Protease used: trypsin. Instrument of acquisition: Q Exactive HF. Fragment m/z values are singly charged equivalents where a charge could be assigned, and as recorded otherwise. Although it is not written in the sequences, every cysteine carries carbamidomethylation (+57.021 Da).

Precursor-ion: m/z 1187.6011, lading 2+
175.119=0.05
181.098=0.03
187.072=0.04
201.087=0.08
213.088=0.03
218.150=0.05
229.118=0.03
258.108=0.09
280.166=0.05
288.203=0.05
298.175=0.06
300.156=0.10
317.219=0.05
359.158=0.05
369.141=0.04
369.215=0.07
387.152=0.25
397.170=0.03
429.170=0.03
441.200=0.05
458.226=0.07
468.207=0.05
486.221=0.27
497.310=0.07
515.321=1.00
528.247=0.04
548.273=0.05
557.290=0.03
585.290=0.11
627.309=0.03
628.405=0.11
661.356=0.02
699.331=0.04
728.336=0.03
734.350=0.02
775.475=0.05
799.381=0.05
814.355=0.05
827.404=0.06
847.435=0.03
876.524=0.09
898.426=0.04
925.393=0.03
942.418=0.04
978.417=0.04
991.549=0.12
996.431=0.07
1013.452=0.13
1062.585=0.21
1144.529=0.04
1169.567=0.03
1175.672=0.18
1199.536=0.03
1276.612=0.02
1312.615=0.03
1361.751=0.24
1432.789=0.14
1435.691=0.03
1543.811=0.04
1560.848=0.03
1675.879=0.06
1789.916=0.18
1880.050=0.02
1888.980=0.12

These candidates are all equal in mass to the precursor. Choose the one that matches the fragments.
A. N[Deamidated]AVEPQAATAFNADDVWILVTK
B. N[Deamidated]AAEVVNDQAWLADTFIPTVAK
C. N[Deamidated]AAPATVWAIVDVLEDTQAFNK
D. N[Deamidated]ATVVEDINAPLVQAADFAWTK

N[Deamidated]AAEVVNDQAWLADTFIPTVAK, labeled B. b and y ions that find a matching peak: 1 for A, 26 for B, 2 for C and 2 for D.

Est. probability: 0.98
Explained peaks:
187.072,b2
201.087,internal AE
218.150,y2
229.118,internal EV
258.108,b3
280.166,internal PTV-H2O
298.175,internal PTV
300.156,internal AEV
317.219,y3
359.158,a4
369.141,b4-H2O
369.215,internal PTVA
387.152,b4
458.226,a5
468.207,b5-H2O
486.221,b5
497.310,y5-H2O
515.321,y5
585.290,b6
628.405,y6
699.331,b7
775.475,y7
814.355,b8
876.524,y8
925.393,b9-NH3
942.418,b9
991.549,y9
996.431,b10-NH3
1013.452,b10
1062.585,y10
1175.672,y11
1199.536,b11
1312.615,b12
1361.751,y12
1432.789,y13
1543.811,y14-NH3
1560.848,y14
1675.879,y15
1789.916,y16
1888.980,y17